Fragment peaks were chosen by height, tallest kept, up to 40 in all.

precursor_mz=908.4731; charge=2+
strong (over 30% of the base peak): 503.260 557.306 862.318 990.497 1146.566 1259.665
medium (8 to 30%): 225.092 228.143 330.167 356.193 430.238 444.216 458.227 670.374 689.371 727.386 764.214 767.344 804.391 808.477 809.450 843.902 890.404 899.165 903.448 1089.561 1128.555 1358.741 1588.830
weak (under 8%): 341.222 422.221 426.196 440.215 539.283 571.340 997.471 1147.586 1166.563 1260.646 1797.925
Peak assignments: y3 356.19 | y4 503.26 | y6 689.37 | y7 804.39 | y8 903.45 | y9 990.50 | y10 1089.56 | y11 1146.57 | y12 1259.67 | y13 1358.74 | y15 1588.83 | b4 458.23 | b6 670.37 | b7 727.39 | y11-H2O 1128.56 | b4-H2O 440.22 | b5-H2O 539.28 | b8-NH3 809.45 | internal TEV 330.17
Leading candidate: LNTEVLGVSVDSVFSHL
How sure: firm, 99%
PTMs: none
Elemental formula: C81H130N20O27
Calculated monoisotopic mass: 1814.9414 Da
Precursor mass error: -5.4 ppm
Intensity explained: 67%
Backbone bonds with an ion: 11 of 16
Measured neutral mass: 1814.932 Da
Residues whose order the peaks leave open: L1-N2, T3-E4, S12-V13, S15-L17

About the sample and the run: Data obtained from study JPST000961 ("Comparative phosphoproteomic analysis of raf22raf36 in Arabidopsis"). Derived from Arabidopsis thaliana. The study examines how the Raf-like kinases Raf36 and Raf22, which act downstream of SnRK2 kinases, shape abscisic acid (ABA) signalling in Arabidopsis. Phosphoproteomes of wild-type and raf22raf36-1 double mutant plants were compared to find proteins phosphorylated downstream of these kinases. Phosphopeptide-enriched protein digests from Arabidopsis plants analysed by LC-MS/MS on a TripleTOF 5600. Proteins were subjected to digestion with trypsin. The instrument in this experiment was TripleTOF 5600.